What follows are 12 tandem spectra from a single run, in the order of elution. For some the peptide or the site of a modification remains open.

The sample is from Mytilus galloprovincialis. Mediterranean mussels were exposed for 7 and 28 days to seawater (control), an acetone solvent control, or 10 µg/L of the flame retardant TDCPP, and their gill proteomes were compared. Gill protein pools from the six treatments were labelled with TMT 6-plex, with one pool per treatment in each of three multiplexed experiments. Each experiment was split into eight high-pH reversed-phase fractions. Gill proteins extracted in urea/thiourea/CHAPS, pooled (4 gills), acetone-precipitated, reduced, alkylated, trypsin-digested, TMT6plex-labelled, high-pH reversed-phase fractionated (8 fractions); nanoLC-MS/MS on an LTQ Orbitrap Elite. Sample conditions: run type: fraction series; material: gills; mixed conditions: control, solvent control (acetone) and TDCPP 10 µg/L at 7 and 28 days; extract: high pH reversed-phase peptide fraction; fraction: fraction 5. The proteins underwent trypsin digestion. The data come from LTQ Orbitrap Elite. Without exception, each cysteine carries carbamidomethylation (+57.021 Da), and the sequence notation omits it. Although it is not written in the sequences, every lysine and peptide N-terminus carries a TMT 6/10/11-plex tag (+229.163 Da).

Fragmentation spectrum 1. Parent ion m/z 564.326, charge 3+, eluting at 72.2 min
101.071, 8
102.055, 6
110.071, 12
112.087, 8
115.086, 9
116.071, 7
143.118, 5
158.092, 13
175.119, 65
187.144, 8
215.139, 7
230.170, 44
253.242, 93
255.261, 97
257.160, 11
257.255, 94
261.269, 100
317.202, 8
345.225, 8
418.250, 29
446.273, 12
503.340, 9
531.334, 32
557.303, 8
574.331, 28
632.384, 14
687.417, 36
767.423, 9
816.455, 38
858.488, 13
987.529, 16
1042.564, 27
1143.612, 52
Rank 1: STITSREIQTAVR 99%
Identified fragments:
101.071	imm Q
102.055	imm E
112.087	imm R-NH3
158.092	y1-NH3
175.119	y1
187.144	internal-TI-CO
215.139	internal-TI
230.170	tag ion
257.160	y2-NH3
317.202	b1
345.225	y3
418.250	b2
446.273	y4
503.340	a3
531.334	b3
557.303	y5-NH3
574.331	y5
632.384	b4
687.417	y6
816.455	y7
858.488	b6-NH3
987.529	b7-NH3
1042.564	y9-NH3
1143.612	y10-NH3

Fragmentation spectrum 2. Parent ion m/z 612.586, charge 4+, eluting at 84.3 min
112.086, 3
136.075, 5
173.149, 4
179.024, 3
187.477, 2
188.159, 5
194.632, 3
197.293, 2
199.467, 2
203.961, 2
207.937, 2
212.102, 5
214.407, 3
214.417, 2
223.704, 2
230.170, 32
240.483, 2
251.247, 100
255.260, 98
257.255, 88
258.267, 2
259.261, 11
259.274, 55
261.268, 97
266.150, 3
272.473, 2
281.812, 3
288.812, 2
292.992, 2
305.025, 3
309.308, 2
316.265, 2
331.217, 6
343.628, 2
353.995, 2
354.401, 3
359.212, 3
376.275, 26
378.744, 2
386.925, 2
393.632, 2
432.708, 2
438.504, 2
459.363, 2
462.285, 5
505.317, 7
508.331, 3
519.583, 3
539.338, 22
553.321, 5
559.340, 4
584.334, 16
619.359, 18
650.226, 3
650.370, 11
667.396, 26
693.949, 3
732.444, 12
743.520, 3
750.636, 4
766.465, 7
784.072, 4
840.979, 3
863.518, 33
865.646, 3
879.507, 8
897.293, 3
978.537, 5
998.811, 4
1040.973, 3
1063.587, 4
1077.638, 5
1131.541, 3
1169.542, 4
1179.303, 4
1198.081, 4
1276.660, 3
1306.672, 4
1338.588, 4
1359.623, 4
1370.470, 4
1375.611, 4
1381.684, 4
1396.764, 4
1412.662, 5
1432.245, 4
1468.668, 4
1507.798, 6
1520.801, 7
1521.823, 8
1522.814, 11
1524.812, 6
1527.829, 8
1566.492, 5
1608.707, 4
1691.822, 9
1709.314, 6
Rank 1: TNRPNVELCRDPVQYK 90%
Identified fragments:
112.086	imm R-NH3
136.075	imm Y
230.170	tag ion
331.217	b1
376.275	y1
539.338	y2
584.334	b3-NH3
650.370	y3-NH3
667.396	y3
766.465	y4
863.518	y5
978.537	y6
1276.660	y8-H2O

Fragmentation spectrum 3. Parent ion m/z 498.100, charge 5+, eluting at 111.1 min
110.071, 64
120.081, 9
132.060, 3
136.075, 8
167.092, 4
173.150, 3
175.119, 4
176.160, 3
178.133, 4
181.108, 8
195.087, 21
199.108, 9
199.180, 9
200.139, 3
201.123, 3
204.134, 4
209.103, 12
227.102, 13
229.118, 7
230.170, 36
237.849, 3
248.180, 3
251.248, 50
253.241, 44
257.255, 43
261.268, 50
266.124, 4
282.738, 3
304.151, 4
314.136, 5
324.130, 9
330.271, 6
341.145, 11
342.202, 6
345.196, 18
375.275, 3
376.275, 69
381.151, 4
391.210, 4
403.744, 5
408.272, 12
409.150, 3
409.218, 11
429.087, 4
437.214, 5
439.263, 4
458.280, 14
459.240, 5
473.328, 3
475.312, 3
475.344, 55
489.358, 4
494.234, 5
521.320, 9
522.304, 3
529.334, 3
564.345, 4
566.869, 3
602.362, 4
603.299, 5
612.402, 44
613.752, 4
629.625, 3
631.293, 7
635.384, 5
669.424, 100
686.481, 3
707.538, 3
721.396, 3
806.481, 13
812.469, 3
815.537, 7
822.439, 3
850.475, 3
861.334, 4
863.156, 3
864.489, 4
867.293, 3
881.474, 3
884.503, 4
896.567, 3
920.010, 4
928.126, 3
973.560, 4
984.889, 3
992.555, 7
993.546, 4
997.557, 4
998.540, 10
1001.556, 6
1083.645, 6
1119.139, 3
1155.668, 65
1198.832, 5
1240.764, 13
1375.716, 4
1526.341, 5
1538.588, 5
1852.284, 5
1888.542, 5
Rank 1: DLKPENILLDAHGHVK 99%
Identified fragments:
110.071	imm H
167.092	internal-HG-CO
181.108	internal-AH-CO
195.087	internal-HG
199.108	internal-PE-CO
201.123	internal-LD-CO
209.103	internal-AH
227.102	internal-PE
229.118	internal-LD
230.170	tag ion
266.124	internal-AHG
324.130	internal-DAH
341.145	internal-PEN
342.202	internal-LLD
345.196	b1
376.275	y1
381.151	internal-DAHG
403.744	y5++
408.272	b3++
437.214	internal-LDAH
439.263	y6++
458.280	b2
475.344	y2
521.320	b5++
612.402	y3
669.424	y4
806.481	y5
815.537	b3
992.555	y7
997.557	b14-H2O++
1155.668	b6

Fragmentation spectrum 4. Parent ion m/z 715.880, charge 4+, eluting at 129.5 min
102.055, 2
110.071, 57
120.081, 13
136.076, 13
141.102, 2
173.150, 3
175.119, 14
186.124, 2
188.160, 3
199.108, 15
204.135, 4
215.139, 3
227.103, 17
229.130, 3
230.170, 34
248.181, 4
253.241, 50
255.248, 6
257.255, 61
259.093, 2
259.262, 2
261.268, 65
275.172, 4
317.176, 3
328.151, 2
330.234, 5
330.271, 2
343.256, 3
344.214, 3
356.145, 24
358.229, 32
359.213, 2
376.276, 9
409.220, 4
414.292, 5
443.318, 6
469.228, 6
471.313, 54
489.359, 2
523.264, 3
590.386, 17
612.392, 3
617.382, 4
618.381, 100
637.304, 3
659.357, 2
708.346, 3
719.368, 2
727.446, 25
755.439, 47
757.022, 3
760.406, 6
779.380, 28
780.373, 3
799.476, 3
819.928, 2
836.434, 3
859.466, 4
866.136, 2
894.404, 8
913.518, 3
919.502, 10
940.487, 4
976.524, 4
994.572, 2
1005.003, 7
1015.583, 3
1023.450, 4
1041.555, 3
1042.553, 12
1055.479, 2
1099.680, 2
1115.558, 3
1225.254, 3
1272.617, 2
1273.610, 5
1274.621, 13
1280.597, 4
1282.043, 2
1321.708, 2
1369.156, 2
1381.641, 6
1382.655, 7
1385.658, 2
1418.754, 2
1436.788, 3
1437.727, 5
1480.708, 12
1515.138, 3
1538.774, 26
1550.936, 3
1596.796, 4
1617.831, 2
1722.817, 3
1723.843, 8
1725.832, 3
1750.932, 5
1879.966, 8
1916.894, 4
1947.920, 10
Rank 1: QLFHPEQLVTGKEDAANNYAR via the M+1 peak 90%
Identified fragments:
102.055	imm E
110.071	imm H
120.081	imm F
136.076	imm Y
175.119	y1
199.108	internal-PE-CO
227.103	internal-PE
229.130	y2-NH3
230.170	tag ion
330.234	a1
358.229	b1
409.220	y3
443.318	a2
471.313	b2
523.264	y4
590.386	a3
618.381	b3
637.304	y5
659.357	internal-GKED
708.346	y6
719.368	y11++
727.446	a4
755.439	b4
779.380	y7
894.404	y8
1023.450	y9
1437.727	y11
1538.774	y12
1750.932	y14

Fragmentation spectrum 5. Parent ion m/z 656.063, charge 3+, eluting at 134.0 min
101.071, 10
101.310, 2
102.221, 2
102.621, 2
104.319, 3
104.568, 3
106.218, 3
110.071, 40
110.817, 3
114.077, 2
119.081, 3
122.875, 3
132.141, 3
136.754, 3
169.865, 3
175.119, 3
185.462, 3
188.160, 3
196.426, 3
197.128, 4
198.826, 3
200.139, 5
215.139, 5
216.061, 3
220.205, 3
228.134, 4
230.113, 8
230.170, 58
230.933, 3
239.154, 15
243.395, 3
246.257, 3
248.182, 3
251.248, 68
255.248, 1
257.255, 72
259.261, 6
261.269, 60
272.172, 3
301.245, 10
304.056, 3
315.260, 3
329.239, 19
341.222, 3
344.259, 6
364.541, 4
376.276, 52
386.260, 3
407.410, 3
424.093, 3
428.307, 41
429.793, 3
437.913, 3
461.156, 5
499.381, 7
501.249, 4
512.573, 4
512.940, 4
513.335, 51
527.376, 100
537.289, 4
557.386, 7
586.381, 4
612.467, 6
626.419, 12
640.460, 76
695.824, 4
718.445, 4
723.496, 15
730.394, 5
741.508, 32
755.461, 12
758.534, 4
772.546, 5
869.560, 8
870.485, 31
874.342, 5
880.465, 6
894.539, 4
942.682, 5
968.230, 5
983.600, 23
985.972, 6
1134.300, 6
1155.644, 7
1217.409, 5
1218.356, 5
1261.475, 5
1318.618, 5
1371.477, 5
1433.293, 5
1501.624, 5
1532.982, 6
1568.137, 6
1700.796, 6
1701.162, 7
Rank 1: VVVITQNIDELHK 99%
Identified fragments:
101.071	imm Q
110.071	imm H
197.128	internal-IT-H2O
200.139	internal-NI-CO
215.139	internal-IT
228.134	internal-NI
230.113	internal-TQ
230.170	tag ion
301.245	a1
329.239	b1
376.276	y1
428.307	b2
499.381	a3
513.335	y2
527.376	b3
612.467	a4
626.419	y3
640.460	b4
723.496	b5-H2O
741.508	b5
755.461	y4
869.560	b6
870.485	y5
983.600	b7

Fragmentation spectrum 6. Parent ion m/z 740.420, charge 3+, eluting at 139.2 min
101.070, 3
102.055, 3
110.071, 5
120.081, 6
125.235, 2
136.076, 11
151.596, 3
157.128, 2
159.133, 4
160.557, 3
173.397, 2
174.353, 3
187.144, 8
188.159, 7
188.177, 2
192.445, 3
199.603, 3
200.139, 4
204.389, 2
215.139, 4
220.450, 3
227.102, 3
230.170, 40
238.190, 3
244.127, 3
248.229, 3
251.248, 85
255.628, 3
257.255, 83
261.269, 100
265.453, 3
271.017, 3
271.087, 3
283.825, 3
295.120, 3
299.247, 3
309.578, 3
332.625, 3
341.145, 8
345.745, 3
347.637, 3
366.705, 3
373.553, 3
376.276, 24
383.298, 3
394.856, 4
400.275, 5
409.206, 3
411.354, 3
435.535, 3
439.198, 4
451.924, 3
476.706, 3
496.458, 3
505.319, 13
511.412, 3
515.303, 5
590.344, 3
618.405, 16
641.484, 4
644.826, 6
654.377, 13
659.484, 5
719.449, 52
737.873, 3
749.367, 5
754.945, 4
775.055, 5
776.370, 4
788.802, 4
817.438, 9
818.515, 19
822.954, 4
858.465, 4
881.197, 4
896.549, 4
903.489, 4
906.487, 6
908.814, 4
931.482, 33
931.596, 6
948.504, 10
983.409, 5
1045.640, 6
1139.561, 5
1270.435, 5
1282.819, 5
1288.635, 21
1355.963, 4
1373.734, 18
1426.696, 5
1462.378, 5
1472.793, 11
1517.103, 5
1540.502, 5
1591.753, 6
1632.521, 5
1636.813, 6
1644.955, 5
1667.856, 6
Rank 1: GIDRYNPENLVTLEK 99%
Identified fragments:
102.055	imm E
136.076	imm Y
230.170	tag ion
341.145	internal-NPE
376.276	y1
400.275	b2
505.319	y2
515.303	b3
618.405	y3
644.826	b9++
654.377	b4-NH3
719.449	y4
817.438	b5-NH3
818.515	y5
931.482	b6-NH3
931.596	y6
948.504	b6
1045.640	y7
1288.635	b9

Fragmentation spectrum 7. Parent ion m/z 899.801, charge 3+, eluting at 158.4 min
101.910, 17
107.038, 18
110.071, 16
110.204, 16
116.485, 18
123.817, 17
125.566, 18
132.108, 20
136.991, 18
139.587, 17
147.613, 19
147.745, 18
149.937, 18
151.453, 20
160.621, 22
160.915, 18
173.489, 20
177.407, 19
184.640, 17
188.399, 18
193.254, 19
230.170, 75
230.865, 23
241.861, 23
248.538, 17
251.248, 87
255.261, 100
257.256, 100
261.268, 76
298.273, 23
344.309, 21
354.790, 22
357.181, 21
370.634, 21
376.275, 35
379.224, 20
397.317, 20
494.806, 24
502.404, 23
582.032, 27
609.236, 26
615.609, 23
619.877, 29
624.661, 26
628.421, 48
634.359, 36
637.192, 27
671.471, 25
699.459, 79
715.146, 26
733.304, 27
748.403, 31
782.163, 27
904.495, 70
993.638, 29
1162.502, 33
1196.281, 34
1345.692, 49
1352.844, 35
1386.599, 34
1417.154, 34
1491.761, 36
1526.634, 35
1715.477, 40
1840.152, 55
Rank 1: VVISAPSSDSPMFVM(ox)GVNEEK 60%; VVISAPSSDSPM(ox)FVMGVNEEK 30%
Localization is not certain.
Identified fragments for the first candidate:
230.170	tag ion
376.275	y1
628.421	b4
634.359	y3
699.459	b5
748.403	y4
904.495	y6

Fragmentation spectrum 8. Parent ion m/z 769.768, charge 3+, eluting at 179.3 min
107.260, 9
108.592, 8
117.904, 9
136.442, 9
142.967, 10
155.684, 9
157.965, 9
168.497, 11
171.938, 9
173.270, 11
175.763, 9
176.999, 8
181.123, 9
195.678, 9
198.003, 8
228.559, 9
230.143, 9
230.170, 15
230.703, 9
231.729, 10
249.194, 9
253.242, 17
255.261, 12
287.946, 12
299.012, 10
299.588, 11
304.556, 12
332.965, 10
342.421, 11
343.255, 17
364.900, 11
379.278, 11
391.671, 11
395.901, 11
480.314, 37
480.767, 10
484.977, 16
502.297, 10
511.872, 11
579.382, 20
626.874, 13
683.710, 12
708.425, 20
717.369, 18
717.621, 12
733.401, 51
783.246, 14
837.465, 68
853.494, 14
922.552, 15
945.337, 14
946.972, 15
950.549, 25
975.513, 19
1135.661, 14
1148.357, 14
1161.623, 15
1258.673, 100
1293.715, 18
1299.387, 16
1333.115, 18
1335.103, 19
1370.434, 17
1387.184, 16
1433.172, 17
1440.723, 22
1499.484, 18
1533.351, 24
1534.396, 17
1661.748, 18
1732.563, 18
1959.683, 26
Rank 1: LHVEEIVPSVIEPSFGIGR 99%
Identified fragments:
230.170	tag ion
343.255	b1
480.314	b2
579.382	b3
708.425	b4
733.401	y7
837.465	b5
922.552	a6
950.549	b6
1161.623	y11
1258.673	y12

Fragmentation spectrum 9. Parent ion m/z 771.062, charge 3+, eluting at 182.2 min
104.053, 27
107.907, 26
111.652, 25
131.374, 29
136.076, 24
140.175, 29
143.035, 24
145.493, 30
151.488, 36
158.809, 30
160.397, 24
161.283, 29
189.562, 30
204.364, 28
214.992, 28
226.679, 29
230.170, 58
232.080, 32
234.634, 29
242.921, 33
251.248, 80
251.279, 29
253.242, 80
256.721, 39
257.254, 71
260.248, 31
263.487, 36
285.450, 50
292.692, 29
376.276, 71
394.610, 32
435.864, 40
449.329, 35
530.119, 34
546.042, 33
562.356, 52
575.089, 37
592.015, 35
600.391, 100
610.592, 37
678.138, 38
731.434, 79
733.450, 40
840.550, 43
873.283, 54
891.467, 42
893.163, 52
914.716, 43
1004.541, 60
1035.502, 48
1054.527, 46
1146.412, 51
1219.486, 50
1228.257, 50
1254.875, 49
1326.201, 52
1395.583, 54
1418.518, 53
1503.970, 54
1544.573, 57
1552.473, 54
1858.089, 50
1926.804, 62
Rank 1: VLGTMCLVDEGETDWK 90%
Identified fragments:
104.053	imm M
230.170	tag ion
376.276	y1
562.356	y2
600.391	b4
731.434	b5
891.467	b6
1004.541	b7

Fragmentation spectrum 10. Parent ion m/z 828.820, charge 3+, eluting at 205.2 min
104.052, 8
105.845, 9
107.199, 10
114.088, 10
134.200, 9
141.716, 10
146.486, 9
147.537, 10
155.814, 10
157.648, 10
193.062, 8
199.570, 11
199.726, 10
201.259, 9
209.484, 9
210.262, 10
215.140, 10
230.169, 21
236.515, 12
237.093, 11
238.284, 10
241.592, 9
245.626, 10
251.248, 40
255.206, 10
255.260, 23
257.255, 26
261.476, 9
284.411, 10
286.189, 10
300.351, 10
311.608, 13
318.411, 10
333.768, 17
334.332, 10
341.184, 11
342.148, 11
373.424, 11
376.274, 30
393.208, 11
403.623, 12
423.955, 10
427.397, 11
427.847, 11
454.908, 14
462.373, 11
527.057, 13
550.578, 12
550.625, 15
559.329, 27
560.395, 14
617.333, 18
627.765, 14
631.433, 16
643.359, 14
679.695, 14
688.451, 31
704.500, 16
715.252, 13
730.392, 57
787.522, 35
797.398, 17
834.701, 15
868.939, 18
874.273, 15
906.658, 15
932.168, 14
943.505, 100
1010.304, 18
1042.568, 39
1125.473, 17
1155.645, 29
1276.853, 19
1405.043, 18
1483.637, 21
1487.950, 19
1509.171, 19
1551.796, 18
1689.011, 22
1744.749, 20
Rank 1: TLDNGVNVIQLETAVGAAIK 99%
Identified fragments:
230.169	tag ion
376.274	y1
559.329	b3
560.395	y3
631.433	y4
688.451	y5
730.392	b5
787.522	y6
943.505	b7
1042.568	b8
1155.645	b9

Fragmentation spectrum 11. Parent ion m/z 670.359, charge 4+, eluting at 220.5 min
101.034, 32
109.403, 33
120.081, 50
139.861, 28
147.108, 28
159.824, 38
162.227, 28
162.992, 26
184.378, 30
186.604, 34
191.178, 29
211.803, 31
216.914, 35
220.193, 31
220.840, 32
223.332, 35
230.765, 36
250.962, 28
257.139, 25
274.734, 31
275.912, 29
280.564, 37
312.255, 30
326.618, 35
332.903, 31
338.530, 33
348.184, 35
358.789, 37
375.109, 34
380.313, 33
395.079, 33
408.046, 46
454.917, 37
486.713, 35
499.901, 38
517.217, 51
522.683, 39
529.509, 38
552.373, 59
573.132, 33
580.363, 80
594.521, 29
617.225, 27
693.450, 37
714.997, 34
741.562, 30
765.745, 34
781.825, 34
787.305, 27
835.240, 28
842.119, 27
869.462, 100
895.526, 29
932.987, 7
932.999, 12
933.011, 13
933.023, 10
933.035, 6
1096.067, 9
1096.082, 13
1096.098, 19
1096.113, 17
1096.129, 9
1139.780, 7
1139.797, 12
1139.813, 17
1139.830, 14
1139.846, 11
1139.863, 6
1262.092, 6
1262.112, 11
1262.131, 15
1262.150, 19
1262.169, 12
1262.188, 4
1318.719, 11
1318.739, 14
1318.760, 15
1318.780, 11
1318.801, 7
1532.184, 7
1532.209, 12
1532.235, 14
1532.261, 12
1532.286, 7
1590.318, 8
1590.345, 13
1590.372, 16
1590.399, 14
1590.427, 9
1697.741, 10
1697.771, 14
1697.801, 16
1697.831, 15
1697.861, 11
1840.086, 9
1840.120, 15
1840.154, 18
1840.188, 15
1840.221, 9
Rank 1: GPPVLAEDFLDIQGQPINPWSR 60%
Identified fragments:
120.081	imm F
552.373	a4
580.363	b4
693.450	b5
869.462	y7

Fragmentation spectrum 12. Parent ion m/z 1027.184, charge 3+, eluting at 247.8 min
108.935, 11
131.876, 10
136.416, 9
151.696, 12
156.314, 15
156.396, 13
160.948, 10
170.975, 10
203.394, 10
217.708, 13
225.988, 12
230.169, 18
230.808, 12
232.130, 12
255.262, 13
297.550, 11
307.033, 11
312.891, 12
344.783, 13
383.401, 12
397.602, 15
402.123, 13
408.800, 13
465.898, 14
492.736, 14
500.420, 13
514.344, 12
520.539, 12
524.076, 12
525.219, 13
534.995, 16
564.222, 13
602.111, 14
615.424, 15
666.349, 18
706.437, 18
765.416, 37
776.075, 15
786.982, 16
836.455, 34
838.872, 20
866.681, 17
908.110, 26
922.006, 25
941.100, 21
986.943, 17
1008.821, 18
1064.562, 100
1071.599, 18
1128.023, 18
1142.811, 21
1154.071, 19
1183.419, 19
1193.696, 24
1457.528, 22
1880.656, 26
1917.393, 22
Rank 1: LCYVALDFEQEMQTAATSSSLEK 60%
Identified fragments:
230.169	tag ion
666.349	b3
765.416	b4
836.455	b5
1064.562	b7